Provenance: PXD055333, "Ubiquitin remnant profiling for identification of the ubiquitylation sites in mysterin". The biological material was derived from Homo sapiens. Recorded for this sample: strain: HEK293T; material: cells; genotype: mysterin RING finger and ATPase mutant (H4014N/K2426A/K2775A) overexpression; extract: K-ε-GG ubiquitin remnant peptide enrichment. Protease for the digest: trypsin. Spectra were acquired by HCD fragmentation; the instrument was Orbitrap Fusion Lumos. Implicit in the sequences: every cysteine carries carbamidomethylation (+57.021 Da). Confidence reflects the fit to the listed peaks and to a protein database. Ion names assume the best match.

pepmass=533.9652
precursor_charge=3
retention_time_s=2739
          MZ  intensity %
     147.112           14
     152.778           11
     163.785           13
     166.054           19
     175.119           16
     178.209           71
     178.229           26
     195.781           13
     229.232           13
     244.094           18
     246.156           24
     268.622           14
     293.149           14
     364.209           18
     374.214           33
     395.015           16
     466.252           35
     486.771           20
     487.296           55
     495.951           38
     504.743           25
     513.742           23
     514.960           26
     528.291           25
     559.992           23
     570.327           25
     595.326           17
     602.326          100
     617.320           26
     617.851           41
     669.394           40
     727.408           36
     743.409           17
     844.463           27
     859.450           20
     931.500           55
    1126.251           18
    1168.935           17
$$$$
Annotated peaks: 175.119 is y1 +R; 246.156 is y2 +A; 374.214 is y3 +Q; 487.296 is y4 +L; 602.326 is y5 +D; 844.463 is y6 +K[GG]; 931.500 is y7 +S; 466.252 is y7²⁺; 570.327 is b6; 669.394 is b7 +V; 528.291 is p-NH3³⁺
Top candidate: KAALEGVSK[GG]DLQAR (very strong)
Monoisotopic mass: 1598.8740 Da
Explained intensity: 42%
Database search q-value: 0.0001